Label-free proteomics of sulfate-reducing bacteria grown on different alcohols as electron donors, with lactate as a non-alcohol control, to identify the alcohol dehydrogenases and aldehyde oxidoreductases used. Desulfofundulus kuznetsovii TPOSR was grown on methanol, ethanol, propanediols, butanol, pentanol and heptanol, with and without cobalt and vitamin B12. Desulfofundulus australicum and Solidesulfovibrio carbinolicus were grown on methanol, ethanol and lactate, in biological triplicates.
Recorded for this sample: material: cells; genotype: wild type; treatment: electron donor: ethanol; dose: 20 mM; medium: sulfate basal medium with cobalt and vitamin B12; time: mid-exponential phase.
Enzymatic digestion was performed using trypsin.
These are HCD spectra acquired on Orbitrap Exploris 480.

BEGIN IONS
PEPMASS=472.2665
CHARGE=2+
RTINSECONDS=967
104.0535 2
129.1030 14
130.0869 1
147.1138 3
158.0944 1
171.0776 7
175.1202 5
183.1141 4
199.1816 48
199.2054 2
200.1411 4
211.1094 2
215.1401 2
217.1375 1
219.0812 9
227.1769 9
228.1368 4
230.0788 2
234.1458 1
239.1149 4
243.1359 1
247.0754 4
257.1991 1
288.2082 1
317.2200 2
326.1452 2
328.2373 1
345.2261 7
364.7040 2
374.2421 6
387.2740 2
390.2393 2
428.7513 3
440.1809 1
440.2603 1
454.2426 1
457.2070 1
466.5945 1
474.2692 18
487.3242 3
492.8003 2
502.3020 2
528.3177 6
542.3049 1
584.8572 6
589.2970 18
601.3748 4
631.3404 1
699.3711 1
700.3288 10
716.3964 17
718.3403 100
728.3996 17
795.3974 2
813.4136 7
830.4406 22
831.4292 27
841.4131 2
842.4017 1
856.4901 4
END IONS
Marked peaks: 147.1138 -> y1 | 317.2200 -> y3 | 374.2421 -> y4 | 487.3242 -> y5 | 601.3748 -> y6 | 716.3964 -> y7 | 830.4406 -> y8 | 228.1368 -> b2 | 457.2070 -> b4 | 129.1030 -> y1-H2O | 130.0869 -> y1-NH3 | 699.3711 -> y7-NH3 | 813.4136 -> y8-NH3 | 211.1094 -> b2-NH3 | 440.1809 -> b4-NH3 | 200.1411 -> a2
Candidate sequences:
1. LNDNLGGIK	confident
PTMs: none
Molecular formula: C40H70N12O14
Calculated mass: 942.5134 Da
Intensity explained: 21%
Bonds covered: 7 of 8
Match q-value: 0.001
Neutral mass: 942.518 Da
Order not shown by the fragments: G7-I8
Further peaks fit a co-eluting peptide: DMLAKKPEDVIR (3+, m/z 472.26): 175.1202 -> y1 | 247.0754 -> b2 | 387.2740 -> y3 | 502.3020 -> y4 | 631.3404 -> y5 | 728.3996 -> y6 | 856.4901 -> y7